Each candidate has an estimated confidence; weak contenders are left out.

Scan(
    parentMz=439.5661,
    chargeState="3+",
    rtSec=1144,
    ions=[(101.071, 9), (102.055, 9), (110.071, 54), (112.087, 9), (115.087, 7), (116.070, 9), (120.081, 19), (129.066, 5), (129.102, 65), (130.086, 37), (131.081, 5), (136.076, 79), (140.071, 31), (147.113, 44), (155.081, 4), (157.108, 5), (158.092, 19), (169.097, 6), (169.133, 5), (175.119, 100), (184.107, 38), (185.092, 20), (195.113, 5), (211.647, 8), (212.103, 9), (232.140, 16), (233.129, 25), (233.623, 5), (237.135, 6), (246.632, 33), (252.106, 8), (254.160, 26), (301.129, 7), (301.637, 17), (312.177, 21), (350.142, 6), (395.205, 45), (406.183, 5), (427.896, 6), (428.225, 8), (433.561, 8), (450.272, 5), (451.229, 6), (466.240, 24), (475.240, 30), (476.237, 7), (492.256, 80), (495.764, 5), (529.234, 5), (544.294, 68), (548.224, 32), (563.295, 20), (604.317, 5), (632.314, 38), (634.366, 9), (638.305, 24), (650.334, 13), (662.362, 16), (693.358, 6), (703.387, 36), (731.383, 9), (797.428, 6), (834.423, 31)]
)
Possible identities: {"QTPRPVYYHR": 0.99}
PTMs: none; Monoisotopic mass: 1315.6786 Da; Matched intensity: 45%; Backbone bonds with an ion: 7 of 9; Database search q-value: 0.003; From protein: NADH dehydrogenase [ubiquinone] 1 beta subcomplex subunit 10 (DPMN_024035, A0A9D4RBX6); Species: Dreissena polymorpha; Observed mass: 1315.676 Da; Order taken from the database: Q1-T2, P5-V6
Fragment assignments: 101.071 (a1), 110.071 (imm H), 112.087 (imm R-NH3), 136.076 (imm Y), 157.108 (y1-H2O), 158.092 (y1-NH3), 175.119 (y1), 212.103 (b2-H2O), 233.129 (b4-H2O^2), 233.623 (b4-NH3^2), 254.160 (internal PR), 301.129 (internal YH), 312.177 (y2), 433.561 (precursor-H2O^3), 466.240 (b4-NH3), 475.240 (y3), 495.764 (y7^2), 544.294 (y8^2), 563.295 (b5-NH3), 638.305 (y4), 662.362 (b6-NH3), 834.423 (y6)

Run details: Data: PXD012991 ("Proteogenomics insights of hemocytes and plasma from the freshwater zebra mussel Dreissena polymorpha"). The material is from Dreissena polymorpha. Enzymatic digestion was performed using trypsin. The mass spectrometer used for acquisition was Q Exactive.